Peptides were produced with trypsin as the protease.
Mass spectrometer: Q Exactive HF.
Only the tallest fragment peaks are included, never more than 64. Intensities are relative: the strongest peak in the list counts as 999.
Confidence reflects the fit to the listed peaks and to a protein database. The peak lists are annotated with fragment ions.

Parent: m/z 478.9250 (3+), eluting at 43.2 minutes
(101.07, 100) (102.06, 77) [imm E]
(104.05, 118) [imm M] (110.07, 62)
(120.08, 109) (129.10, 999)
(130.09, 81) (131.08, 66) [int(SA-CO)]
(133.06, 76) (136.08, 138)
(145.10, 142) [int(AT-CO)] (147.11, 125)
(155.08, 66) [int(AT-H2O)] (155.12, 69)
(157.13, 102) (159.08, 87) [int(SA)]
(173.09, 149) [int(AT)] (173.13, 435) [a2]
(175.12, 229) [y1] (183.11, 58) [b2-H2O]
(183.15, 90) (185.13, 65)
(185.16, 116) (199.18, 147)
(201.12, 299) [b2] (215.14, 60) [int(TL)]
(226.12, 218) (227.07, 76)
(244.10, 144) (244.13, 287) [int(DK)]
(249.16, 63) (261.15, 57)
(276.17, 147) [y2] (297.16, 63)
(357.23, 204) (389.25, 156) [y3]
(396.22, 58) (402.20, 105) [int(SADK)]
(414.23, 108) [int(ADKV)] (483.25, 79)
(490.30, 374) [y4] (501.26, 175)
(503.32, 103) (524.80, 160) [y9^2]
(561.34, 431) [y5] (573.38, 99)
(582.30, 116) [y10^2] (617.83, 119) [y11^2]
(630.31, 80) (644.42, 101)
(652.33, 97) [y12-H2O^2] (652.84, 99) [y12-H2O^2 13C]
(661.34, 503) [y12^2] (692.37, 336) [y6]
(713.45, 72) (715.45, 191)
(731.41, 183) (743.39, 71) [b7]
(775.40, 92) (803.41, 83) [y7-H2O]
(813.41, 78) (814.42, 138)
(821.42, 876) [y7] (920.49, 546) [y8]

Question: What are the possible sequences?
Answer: LSADKVEMATLTR [confident]

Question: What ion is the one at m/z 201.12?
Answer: Ion b2 is the peak at m/z 201.12: the first 2 residues (LS), charge 1+.

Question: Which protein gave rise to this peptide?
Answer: Proteasome subunit alpha type (A0A7M7QWT6), residues 206 to 218.

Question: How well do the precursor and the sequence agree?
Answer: The theoretical m/z is 478.9255, which gives an error of -1.1 ppm.